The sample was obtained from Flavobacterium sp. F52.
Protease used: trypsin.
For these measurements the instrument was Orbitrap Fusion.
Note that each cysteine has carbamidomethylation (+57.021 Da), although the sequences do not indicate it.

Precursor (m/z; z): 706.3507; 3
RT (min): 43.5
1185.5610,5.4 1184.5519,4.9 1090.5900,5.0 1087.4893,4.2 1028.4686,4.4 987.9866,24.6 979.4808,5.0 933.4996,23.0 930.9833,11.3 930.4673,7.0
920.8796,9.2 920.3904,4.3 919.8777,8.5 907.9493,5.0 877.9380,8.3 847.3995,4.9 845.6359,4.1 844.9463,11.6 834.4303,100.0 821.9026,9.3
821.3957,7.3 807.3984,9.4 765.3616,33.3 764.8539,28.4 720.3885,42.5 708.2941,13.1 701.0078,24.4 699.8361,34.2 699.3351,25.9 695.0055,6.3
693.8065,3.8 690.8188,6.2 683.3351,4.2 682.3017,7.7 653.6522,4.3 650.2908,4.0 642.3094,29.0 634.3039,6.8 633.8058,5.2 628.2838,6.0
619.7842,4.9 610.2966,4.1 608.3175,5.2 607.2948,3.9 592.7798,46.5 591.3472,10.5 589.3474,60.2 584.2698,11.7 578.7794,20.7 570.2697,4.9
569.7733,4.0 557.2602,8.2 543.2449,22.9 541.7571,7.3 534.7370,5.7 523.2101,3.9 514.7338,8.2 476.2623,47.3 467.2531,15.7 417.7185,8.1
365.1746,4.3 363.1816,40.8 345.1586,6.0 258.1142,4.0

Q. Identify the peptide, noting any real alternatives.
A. AADGNNDKLEGVVNMLIGMR [99%]

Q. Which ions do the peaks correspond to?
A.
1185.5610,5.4 [b12 isotope] 1184.5519,4.9 [b12] 1090.5900,5.0 [n/a] 1087.4893,4.2 [n/a] 1028.4686,4.4 [b10] 987.9866,24.6 [y18++] 979.4808,5.0 [y18-NH3++] 933.4996,23.0 [y8] 930.9833,11.3 [n/a] 930.4673,7.0 [y17++]
920.8796,9.2 [n/a] 920.3904,4.3 [n/a] 919.8777,8.5 [n/a] 907.9493,5.0 [n/a] 877.9380,8.3 [b17++] 847.3995,4.9 [n/a] 845.6359,4.1 [n/a] 844.9463,11.6 [y15++] 834.4303,100.0 [y7] 821.9026,9.3 [b16++ isotope]
821.3957,7.3 [b16++] 807.3984,9.4 [n/a] 765.3616,33.3 [b15++ isotope] 764.8539,28.4 [b15++] 720.3885,42.5 [y6] 708.2941,13.1 [n/a] 701.0078,24.4 [n/a] 699.8361,34.2 [b14++ isotope] 699.3351,25.9 [b14++] 695.0055,6.3 [n/a]
693.8065,3.8 [n/a] 690.8188,6.2 [b14-NH3++] 683.3351,4.2 [n/a] 682.3017,7.7 [n/a] 653.6522,4.3 [n/a] 650.2908,4.0 [n/a] 642.3094,29.0 [b13++] 634.3039,6.8 [b13-NH3++ isotope] 633.8058,5.2 [b13-NH3++] 628.2838,6.0 [n/a]
619.7842,4.9 [n/a] 610.2966,4.1 [n/a] 608.3175,5.2 [n/a] 607.2948,3.9 [n/a] 592.7798,46.5 [b12++] 591.3472,10.5 [n/a] 589.3474,60.2 [y5] 584.2698,11.7 [b12-NH3++] 578.7794,20.7 [n/a] 570.2697,4.9 [n/a]
569.7733,4.0 [n/a] 557.2602,8.2 [n/a] 543.2449,22.9 [b11++] 541.7571,7.3 [n/a] 534.7370,5.7 [b11-NH3++] 523.2101,3.9 [n/a] 514.7338,8.2 [b10++] 476.2623,47.3 [y4] 467.2531,15.7 [y8++] 417.7185,8.1 [y7++]
365.1746,4.3 [n/a] 363.1816,40.8 [y3] 345.1586,6.0 [internal VNM] 258.1142,4.0 [n/a]

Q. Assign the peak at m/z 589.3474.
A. The peak at m/z 589.3474 is assigned to y5, which represents the last 5 residues (LIGMR), charge 1+.

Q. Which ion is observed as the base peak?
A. mz=834.4303; ion=y7; description=the last 7 residues (NMLIGMR), charge 1+

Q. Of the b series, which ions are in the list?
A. b10, b11, b12, b13, b14, b15, b16 and b17.

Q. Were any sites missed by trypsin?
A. It contains 1, located after K8.